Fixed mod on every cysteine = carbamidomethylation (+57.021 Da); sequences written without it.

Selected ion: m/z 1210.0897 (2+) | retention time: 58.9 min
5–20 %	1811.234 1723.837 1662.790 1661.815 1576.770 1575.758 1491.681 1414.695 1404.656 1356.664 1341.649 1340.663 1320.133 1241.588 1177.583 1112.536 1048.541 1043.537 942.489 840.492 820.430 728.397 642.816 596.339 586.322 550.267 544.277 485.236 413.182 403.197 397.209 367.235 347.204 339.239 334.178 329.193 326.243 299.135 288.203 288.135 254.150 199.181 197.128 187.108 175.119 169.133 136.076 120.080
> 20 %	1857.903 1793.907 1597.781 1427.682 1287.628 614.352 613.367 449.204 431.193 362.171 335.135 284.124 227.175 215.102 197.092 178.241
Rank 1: (ac)-TAFSIPVGISYEYENVM(ox)LTAR - 0.90
Monoisotopic mass: 2418.1777 Da
Error: -5.3 ppm
Bonds covered: 11 of 20
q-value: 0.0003
Protein: PorT family protein (CUB97_08035, A0A2D3M5N9)
Neutral mass: 2418.165 Da
Ions assigned: 120.080: F immonium | 136.076: Y immonium | 175.119: y1 | 187.108: a2 | 197.092: b2-H2O | 215.102: b2 | 254.150: int PVG | 329.193: y3-H2O | 334.178: a3 | 347.204: y3 | 362.171: b3 | 367.235: int IPVG | 431.193: b4-H2O | 449.204: b4 | 544.277: b5-H2O | 820.430: y7 | 1048.541: y9-CH4SO | 1112.536: y9 | 1177.583: y10-CH4SO | 1241.588: y10 | 1404.656: y11 | 1427.682: y12-CH4SO | 1491.681: y12 | 1597.781: y14-CH4SO | 1793.907: y16-CH4SO | 1857.903: y16

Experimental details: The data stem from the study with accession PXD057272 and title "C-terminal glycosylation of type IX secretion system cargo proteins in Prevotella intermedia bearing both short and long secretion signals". Origin (species): Prevotella intermedia ATCC 25611 = DSM 20706. The sample: strain: ATCC 25611; medium: brain-heart infusion and tryptic soy broth with hemin, vitamin K and cysteine; time: 24 h growth. The peptides come from proteins digested with trypsin. Mass spectrometer: Orbitrap Fusion Lumos.